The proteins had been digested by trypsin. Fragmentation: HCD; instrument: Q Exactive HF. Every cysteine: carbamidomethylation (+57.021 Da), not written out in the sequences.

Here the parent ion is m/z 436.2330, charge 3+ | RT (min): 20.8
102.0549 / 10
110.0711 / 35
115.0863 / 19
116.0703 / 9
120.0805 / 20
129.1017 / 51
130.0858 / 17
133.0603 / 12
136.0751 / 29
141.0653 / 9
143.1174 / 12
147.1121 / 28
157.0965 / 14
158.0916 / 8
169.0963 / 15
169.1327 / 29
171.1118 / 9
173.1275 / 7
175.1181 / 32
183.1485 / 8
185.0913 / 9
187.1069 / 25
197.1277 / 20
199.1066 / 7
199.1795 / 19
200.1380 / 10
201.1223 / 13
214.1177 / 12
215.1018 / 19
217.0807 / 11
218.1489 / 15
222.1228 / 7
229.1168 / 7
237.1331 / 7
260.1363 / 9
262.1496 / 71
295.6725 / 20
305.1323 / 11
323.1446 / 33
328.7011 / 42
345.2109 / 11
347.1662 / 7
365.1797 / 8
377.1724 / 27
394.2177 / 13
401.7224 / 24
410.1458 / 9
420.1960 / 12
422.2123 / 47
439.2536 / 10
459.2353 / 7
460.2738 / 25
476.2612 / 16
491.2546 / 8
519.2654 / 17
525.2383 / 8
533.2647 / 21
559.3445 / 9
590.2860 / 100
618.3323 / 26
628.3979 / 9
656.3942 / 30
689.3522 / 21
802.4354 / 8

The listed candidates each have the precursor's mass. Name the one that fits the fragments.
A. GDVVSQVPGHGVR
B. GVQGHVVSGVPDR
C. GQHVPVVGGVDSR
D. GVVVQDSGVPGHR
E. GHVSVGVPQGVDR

C
How many b and y ions match? 1 for A, 2 for B, 11 for C, 2 for D and 1 for E.

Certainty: 99%
Fragment ions: {"110.07": "imm. H", "158.09": "a2", "175.12": "y1", "214.12": "internal VGG", "260.14": "b5 2+", "262.15": "y2", "305.13": "b3-H2O", "323.14": "b3", "377.17": "y3", "394.22": "a4", "422.21": "b4", "519.27": "b5", "533.26": "y5", "590.29": "y6", "618.33": "b6", "689.35": "y7"}